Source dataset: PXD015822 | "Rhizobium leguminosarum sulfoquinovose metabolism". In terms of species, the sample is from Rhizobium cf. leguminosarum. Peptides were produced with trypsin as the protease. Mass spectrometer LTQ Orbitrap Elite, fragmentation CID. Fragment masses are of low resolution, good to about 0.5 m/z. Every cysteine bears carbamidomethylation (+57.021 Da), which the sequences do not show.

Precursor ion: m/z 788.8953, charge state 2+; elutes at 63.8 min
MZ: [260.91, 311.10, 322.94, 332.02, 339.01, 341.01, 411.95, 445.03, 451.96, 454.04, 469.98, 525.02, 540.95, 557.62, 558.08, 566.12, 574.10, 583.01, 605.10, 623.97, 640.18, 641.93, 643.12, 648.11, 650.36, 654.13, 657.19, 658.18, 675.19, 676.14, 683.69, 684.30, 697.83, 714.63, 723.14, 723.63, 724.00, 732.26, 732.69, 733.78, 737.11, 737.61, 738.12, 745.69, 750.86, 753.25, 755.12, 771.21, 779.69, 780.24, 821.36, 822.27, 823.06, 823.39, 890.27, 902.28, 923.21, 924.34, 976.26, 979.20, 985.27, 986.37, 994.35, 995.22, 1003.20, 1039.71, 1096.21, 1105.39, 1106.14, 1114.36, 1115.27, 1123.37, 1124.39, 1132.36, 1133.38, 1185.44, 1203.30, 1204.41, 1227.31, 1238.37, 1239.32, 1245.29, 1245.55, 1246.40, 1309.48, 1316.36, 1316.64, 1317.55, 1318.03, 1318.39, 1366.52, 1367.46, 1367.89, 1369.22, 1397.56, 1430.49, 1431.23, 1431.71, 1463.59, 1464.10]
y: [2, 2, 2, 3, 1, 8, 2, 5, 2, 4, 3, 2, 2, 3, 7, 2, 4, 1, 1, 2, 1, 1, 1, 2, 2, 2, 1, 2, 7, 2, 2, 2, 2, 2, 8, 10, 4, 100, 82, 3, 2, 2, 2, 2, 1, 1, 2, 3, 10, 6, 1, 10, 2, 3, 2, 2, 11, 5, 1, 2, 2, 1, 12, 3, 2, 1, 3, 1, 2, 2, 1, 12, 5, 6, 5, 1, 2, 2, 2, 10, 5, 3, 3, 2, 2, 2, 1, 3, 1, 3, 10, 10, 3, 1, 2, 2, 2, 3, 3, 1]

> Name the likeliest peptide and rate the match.
IPGADEATFTELANK (firm)

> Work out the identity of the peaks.
y2	260.91
y3	332.02
y4	445.03
b5	454.04
y5	574.10
y6	675.19
y6 isotope	676.14
y13^2+	683.69
y14-H2O^2+	723.14
y14^2+	732.26
b8-H2O	737.11
precursor-H2O^2+	779.69
y7	822.27
b9	902.28
y8	923.21
y8 isotope	924.34
y9	994.35
y9 isotope	995.22
b11-H2O	1114.36
b11-H2O isotope	1115.27
y10	1123.37
y10 isotope	1124.39
b11	1132.36
b11 isotope	1133.38
y11	1238.37
y11 isotope	1239.32
b12	1245.29
y13	1366.52
y13 isotope	1367.46
y14	1463.59

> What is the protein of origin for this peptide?
OsmC family peroxiredoxin (BA011_17215, A0A1B1CC61, Rhizobium leguminosarum), residues 106 to 120; it is shared, with other genes numbering 8.

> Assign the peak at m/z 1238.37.
The peak at m/z 1238.37 belongs to y11, i.e. the last 11 residues (DEATFTELANK), charge 1+.